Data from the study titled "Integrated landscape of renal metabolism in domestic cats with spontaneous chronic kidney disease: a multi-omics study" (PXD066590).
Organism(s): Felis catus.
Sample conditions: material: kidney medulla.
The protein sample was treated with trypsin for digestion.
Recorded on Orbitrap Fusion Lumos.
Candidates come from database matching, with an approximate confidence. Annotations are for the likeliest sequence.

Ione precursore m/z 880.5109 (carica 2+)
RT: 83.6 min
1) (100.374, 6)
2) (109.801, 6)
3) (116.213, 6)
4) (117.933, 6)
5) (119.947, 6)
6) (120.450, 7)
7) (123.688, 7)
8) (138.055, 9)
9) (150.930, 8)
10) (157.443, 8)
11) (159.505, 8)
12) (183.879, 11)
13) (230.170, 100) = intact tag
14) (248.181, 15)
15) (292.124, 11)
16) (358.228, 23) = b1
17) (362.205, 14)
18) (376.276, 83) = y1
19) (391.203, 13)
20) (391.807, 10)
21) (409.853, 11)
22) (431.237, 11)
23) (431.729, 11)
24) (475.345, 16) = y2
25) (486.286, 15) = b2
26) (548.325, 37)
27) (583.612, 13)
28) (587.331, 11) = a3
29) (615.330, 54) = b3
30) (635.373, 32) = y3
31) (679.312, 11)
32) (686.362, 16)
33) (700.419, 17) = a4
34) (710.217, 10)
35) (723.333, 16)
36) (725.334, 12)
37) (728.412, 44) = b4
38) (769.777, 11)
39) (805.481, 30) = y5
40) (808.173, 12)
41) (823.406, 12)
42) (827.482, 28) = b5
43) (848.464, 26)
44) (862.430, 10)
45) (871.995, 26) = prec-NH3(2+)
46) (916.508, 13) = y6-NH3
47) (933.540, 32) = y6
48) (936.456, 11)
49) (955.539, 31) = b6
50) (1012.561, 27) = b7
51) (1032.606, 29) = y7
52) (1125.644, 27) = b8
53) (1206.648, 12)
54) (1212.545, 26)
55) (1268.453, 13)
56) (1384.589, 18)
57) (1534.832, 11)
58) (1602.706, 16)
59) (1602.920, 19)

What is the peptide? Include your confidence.
- [TMT6plex]-QQELVQGIC[Carbamidomethyl]VK[TMT6plex], very strong, 99%